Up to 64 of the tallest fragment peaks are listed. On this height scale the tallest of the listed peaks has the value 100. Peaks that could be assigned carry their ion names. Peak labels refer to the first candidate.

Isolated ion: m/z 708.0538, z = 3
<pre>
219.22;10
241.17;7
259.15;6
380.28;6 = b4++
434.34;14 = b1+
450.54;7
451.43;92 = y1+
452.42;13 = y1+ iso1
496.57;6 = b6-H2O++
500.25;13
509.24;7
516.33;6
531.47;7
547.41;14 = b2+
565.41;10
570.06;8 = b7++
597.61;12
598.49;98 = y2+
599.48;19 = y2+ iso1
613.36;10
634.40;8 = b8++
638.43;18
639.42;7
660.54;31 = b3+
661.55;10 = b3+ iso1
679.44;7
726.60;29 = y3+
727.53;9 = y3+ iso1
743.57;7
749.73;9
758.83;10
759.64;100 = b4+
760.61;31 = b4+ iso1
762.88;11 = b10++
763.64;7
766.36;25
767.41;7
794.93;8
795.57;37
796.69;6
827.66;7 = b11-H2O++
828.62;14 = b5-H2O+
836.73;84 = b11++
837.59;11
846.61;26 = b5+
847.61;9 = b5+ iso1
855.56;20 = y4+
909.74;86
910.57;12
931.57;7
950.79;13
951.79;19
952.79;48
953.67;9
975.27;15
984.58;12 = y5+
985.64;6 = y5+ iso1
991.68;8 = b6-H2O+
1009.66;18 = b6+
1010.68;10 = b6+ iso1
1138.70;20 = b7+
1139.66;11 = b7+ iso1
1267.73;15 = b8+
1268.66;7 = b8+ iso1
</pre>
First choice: (itraq8)-ELLVSYEEEQFK(itraq8) (almost certain)
Theoretical neutral mass: 2121.1455 Da; Precursor error: -2.8 ppm

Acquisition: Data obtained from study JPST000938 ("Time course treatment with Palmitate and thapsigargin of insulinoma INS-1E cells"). The sample was obtained from Rattus rattus. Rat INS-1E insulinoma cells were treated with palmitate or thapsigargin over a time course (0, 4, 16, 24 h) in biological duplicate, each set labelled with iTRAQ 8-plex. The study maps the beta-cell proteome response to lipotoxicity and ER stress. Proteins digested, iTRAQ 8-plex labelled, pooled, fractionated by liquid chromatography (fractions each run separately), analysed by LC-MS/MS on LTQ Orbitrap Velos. The sample: material: INS-1E insulinoma cells; strain: INS-1E. The peptides result from digestion with trypsin. Spectra were acquired by CID fragmentation; the instrument was LTQ Orbitrap Velos. Fragment tolerance: 0.5 m/z.